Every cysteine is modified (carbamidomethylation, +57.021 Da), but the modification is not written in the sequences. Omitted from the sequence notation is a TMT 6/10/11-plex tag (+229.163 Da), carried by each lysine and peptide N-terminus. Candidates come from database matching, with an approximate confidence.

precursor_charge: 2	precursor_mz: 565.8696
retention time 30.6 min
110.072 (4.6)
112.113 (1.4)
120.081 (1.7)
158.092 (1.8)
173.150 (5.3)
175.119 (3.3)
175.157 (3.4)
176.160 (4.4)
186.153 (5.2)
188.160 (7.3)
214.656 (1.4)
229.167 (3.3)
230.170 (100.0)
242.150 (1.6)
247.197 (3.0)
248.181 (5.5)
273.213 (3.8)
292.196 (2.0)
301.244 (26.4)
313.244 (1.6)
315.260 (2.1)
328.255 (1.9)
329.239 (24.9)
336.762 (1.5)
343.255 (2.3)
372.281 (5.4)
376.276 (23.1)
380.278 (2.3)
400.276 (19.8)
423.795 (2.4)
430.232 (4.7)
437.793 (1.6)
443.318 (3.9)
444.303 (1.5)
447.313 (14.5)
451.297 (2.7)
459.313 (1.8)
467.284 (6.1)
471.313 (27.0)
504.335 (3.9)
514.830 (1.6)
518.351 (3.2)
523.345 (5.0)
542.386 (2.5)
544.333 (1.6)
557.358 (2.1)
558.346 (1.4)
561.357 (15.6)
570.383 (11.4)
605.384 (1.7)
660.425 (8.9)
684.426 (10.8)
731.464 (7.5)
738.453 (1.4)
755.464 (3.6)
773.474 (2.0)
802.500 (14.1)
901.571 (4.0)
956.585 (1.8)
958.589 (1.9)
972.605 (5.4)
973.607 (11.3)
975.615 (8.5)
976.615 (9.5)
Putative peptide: VAAVNAK (prob. 99%)
Mods: only the fixed ones; Monoisotopic mass: 1129.7225 Da; Precursor mass error: +1.9 ppm; Backbone bonds with an ion: 6 of 6; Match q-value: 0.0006; Organism: Mus musculus
Peak assignments:
y(1) 376.276
y(2) 447.313
y(3) 561.357
y(4) 660.425
y(5) 731.464
y(6) 802.500
b(1) 329.239
b(2) 400.276
b(3) 471.313
b(4) 570.383
b(5) 684.426
b(6) 755.464
y(3)-NH3 544.333
a(1) 301.244
a(2) 372.281
a(3) 443.318
a(4) 542.386
p-NH3++ 557.358
internal-AAV 242.150
cleaved tag 230.170

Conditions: Sample organism: Mus musculus. Conditions of this sample: material: skeletal muscle. Digestion was done with trypsin. The instrument in this experiment was Q Exactive HF.